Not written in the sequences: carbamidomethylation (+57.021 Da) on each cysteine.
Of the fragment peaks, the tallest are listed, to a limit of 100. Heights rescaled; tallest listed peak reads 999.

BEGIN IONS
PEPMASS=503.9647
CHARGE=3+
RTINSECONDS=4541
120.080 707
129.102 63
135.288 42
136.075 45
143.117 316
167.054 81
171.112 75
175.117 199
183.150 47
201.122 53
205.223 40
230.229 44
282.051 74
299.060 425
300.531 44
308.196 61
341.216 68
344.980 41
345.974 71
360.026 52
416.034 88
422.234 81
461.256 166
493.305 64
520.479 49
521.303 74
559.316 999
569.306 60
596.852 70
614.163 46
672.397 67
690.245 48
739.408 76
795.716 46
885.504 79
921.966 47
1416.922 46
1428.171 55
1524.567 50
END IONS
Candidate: GIFPPINVLPSLSR 99%
Modifications: none | Elemental formula: C71H116N18O18 | Theoretical neutral mass: 1508.8715 Da | Mass error: +0.5 ppm | Explained intensity: 60% | Backbone bonds with an ion: 7 of 13 | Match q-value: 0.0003 | Protein match: Vacuolar proton pump subunit B (PHATRDRAFT_24978, B7FQQ8) | Species: Phaeodactylum tricornutum | Residues the ladder does not order: G1-I2, P4-I6, P10-S13
Interpreted peaks: 175.12 [y(1) +R], 559.32 [y(5)], 672.40 [y(6) +L], 885.50 [y(8) +NV], 596.85 [y(11)++ +PPI], 171.11 [b(2) +GI], 739.41 [b(7)], 143.12 [a(2)], 201.12 [internal SL], 308.20 [internal PPI], 422.23 [internal PPIN], 521.30 [internal PPINV], 120.08 [imm. F]

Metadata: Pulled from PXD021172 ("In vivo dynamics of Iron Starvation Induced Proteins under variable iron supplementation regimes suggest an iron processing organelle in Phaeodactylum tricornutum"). The specimen is from Phaeodactylum tricornutum. Experimental condition: material: cells. Proteolytic enzyme: trypsin. Note that the instrument was Q Exactive Plus.